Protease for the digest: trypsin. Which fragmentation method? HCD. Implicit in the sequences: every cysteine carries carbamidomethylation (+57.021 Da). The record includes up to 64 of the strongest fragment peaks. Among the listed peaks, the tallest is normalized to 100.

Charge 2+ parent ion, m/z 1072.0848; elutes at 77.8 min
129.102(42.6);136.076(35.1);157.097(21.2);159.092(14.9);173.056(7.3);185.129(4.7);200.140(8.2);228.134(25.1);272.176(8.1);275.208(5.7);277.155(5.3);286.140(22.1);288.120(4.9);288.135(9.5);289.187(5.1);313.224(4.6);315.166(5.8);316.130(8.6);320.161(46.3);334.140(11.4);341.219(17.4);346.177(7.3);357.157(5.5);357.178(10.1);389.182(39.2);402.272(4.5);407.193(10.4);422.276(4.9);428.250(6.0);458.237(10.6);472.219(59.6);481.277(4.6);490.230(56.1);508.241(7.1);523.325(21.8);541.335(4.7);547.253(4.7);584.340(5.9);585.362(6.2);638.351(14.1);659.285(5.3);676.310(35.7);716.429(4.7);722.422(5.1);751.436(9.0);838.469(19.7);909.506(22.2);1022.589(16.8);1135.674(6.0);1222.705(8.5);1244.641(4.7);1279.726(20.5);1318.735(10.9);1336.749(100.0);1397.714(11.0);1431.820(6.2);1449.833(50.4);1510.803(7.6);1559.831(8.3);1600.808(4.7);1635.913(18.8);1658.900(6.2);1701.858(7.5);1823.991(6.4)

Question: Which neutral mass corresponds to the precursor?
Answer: Evaluating 2 × (m/z − 1.00728) gives 2142.155 Da.

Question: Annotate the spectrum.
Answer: 275.208: y2, 422.276: y3, 523.325: y4, 638.351: y5, 751.436: y6, 838.469: y7, 909.506: y8, 1022.589: y9, 1135.674: y10, 1222.705: y11, 1279.726: y12, 1336.749: y13, 1449.833: y14, 1635.913: y15, 1823.991: y17, 157.097: b1, 320.161: b2, 407.193: b3, 508.241: b4, 1318.735: y13-18, 1431.820: y14-18, 389.182: b3-18, 490.230: b4-18, 676.310: b5-18, 129.102: a1, 185.129: int LA, 228.134: int IGG, 288.135: int TW, 315.166: int IGGS, 458.237: int TWIG, 136.076: imm. Y, 159.092: imm. W

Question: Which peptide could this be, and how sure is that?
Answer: (+43.01)-LYSTWIGGSILASLDTFKK 0.90

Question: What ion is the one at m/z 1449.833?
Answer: m/z 1449.833, ion y14, the last 14 residues (IGGSILASLDTFKK), charge 1+.

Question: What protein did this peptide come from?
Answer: Beta-centractin (ACTR1B, P42025), residues 337 to 355 (not unique: other genes encoding it, 1).